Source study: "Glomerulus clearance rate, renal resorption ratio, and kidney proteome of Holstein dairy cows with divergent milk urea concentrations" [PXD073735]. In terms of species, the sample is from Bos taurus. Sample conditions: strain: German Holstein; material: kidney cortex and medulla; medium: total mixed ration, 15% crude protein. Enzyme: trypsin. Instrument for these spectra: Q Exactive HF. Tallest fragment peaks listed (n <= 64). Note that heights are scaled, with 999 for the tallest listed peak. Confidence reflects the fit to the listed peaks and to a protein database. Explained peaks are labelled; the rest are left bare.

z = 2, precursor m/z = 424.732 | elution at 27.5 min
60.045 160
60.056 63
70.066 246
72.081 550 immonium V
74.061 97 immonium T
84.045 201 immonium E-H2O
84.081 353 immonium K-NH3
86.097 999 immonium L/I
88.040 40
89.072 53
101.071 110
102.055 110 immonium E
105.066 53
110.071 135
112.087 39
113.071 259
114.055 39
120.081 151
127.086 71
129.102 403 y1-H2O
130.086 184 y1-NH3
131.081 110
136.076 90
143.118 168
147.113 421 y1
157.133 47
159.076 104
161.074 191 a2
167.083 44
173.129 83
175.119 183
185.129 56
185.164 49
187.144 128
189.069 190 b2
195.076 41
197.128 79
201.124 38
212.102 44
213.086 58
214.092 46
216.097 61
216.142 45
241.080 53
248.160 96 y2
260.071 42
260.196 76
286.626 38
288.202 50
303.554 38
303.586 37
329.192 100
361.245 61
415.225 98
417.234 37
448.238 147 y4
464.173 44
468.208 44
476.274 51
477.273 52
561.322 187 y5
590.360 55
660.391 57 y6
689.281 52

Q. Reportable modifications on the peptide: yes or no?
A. No, there is none to report.

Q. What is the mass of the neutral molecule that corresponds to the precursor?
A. In daltons, 847.449, from (m/z − 1.00728) × 2.

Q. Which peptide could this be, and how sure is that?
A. GMVIAETK
Match confidence: very high, 98%

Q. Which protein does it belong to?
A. Golgin A4 (GOLGA4, A0A3Q1N365), residues 412 to 419.